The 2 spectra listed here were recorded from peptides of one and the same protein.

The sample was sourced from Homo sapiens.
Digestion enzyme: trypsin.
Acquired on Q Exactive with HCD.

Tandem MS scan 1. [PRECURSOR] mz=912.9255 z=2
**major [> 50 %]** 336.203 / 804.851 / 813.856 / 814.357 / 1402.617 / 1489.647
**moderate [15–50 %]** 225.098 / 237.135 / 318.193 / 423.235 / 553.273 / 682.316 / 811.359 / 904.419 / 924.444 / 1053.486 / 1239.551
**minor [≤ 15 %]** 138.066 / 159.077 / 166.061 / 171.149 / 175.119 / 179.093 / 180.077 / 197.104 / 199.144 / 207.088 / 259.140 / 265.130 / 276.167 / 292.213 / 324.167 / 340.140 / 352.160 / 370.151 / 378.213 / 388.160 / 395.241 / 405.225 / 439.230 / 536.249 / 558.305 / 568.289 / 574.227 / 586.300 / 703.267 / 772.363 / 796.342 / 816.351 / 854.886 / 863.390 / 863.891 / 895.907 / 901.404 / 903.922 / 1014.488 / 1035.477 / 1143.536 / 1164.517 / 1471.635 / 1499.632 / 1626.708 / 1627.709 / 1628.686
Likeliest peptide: VVHSYE(+57.02)ELEENYTR
Confidence: fairly confident
Peak annotations:
* 814.357 = y12++ isotope
* 1489.647 = y11
* 813.856 = y12++
* 336.203 = b3
* 1402.617 = y10
* 804.851 = y12-H2O++
* 225.098 = int(HS)
* 1239.551 = y9
* 1053.486 = y8
* 924.444 = y7
* 811.359 = y6
* 682.316 = y5
* 553.273 = y4
* 423.235 = b4
* 318.193 = b3-H2O
* 904.419 = prec-NH3++
* 237.135 = int(VH)
* 903.922 = prec-H2O++
* 171.149 = a2
* 1627.709 = y12 isotope
* 175.119 = y1
* 405.225 = b4-H2O
* 568.289 = b5-H2O
* 1626.708 = y12
* 901.404 = b7
* 772.363 = b6
* 863.891 = y13++ isotope
* 1471.635 = y11-H2O
* 863.390 = y13++
* 276.167 = y2
* 574.227 = int(HSYE(+57.02))
* 207.088 = int(HS-H2O)
* 439.230 = y3
* 586.300 = b5
* 1014.488 = b8
* 1035.477 = y8-H2O
* 558.305 = a5
* 388.160 = int(HSY)
* 324.167 = int(VHS)
* 370.151 = int(HSY-H2O)
* 197.104 = int(HS-CO)
* 1143.536 = b9
* 395.241 = a4
* 536.249 = y4-NH3
* 259.140 = y2-NH3
* 199.144 = b2

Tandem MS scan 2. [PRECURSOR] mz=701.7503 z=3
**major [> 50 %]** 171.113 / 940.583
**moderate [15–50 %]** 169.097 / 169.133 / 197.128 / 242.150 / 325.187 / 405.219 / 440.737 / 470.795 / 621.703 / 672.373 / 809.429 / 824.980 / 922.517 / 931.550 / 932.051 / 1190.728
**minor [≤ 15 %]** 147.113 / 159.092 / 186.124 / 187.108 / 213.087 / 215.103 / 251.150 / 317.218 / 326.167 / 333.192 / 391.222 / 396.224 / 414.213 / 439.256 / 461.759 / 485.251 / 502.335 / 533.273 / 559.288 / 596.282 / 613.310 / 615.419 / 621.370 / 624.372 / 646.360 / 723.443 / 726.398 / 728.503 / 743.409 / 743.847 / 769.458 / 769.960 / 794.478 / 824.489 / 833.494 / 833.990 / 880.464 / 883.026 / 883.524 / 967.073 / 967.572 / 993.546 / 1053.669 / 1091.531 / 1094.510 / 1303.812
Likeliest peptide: GLAPVQAYLHIPDIIK(+57.02)VAK
Confidence: fairly confident
Peak annotations:
* 940.583 = y8
* 171.113 = b2
* 932.051 = y16++ isotope
* 470.795 = y8++
* 931.550 = y16++
* 325.187 = int(PVQ)
* 824.980 = y14-NH3++
* 672.373 = int(PVQAYL)
* 1190.728 = y10
* 621.703 = y16+++ isotope
* 242.150 = b3
* 1053.669 = y9
* 723.443 = int(PDIIK(+57.02)V)
* 967.572 = y17++ isotope
* 833.990 = y14++ isotope
* 559.288 = int(PVQAY)
* 396.224 = int(APVQ)
* 502.335 = y4
* 728.503 = y6
* 833.494 = y14++
* 883.524 = y15++ isotope
* 621.370 = y16+++
* 769.960 = y13++ isotope
* 624.372 = int(PDIIK(+57.02))
* 883.026 = y15++
* 769.458 = y13++
* 317.218 = y3
* 439.256 = int(IPDI)
* 824.489 = y14-H2O++
* 147.113 = y1
* 615.419 = y5
* 967.073 = y17++
* 485.251 = int(AYLH)
* 414.213 = int(YLH)
* 1303.812 = y11

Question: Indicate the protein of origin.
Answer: Pyruvate carboxylase, mitochondrial (PC, P11498).

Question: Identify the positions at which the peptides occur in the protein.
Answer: GLAPVQAYLHIPDIIKVAK (89-107), VVHSYEELEENYTR (206-219).

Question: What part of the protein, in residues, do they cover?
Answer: Coverage 3% (33/1178 residues).